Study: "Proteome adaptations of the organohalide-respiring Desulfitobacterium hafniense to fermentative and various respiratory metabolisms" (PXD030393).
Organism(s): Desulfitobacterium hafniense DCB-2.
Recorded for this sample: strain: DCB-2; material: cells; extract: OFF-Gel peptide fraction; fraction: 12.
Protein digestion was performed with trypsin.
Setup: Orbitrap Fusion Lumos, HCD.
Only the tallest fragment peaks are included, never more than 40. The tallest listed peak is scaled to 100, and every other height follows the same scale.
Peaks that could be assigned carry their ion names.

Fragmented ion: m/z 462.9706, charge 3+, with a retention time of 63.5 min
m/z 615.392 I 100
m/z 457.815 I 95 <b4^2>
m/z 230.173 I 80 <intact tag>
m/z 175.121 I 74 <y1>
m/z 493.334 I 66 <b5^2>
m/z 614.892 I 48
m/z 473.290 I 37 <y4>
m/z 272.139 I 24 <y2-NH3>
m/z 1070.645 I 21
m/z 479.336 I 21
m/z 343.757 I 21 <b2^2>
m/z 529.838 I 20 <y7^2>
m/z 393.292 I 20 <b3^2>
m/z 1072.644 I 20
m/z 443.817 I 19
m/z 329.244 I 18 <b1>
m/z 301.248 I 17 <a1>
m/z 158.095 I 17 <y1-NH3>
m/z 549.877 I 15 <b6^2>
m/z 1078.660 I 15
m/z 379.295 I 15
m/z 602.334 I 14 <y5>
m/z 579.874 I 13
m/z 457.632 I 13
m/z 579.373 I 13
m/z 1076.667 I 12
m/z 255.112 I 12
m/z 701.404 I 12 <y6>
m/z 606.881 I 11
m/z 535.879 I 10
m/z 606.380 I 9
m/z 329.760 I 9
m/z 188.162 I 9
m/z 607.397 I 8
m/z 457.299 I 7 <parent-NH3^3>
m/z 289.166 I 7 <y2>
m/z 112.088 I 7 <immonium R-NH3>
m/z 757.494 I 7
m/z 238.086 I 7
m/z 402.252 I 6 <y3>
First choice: (+229.16)-VK(+229.16)VEALNR
Est. probability: 0.99
Mods: a TMT 6/10/11-plex tag on the N-terminus and a TMT 6/10/11-plex tag on K2; Theoretical neutral mass: 1385.8760 Da; Precursor error: +10.0 ppm; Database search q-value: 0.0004; From protein: Peptide deformylase (def, B8FS81); Protein positions: 104-111; Residues the ladder does not order: none